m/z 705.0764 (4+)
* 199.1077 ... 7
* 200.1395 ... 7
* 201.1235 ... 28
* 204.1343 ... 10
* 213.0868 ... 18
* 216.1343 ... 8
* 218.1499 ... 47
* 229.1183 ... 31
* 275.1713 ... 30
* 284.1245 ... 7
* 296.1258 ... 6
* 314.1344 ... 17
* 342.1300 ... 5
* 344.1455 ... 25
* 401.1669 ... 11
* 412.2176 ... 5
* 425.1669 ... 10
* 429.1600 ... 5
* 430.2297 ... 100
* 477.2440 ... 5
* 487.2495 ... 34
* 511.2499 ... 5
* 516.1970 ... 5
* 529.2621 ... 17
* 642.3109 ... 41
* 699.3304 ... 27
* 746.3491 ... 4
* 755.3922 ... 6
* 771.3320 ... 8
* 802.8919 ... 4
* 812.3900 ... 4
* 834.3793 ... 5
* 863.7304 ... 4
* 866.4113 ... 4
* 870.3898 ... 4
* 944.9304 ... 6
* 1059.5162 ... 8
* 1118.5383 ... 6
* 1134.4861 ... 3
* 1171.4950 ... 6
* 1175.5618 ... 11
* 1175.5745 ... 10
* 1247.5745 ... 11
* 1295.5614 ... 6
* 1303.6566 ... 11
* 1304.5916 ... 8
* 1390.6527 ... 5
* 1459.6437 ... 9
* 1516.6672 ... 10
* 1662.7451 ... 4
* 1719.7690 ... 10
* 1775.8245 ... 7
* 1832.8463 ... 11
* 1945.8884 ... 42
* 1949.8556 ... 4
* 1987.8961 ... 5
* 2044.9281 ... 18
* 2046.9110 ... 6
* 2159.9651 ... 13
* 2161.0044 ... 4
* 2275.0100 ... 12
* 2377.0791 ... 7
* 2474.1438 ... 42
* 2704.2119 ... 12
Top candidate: IDDPTDSKPEDWDKPEH(cam)IPDPDAK, tentative, 40% / IDDPTDSKPEDWDK(cam)PEHIPDPDAK, doubtful, 15% / IDDPTDSKPEDWDKPE(cam)HIPDPDAK, doubtful, 15% / something else, doubtful, 30%
Localization is not certain.
Observed mass: 2816.276 Da
Peaks accounted for for the first candidate:
218.1499	y2
430.2297	y4
642.3109	y6
755.3922	y7
1175.5745	y10
1303.6566	y11
802.8919	y13++
1945.8884	y16
2161.0044	y18
2377.0791	y20
2474.1438	y21
863.7304	y22+++
2704.2119	y23
229.1183	b2
344.1455	b3
870.3898	b15++
200.1395	y2-H2O
412.2176	y4-H2O
201.1235	a2
199.1077	PT internal
213.0868	DP internal
216.1343	SK internal
284.1245	PDA internal
296.1258	DPT-H2O internal
314.1344	DPT internal
342.1300	PED internal
401.1669	PTDS internal
425.1669	PDPD internal
429.1600	DDPT internal
529.2621	PTDSK internal
746.3491	PEH(cam)IPD internal
771.3320	PEDWDK internal

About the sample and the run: Species: Mus musculus. The sample: strain: NOD; material: pancreatic islets. Proteins were cut into peptides with trypsin. The instrument was timsTOF. The software merged each recognised isotope cluster into one peak at charge 1.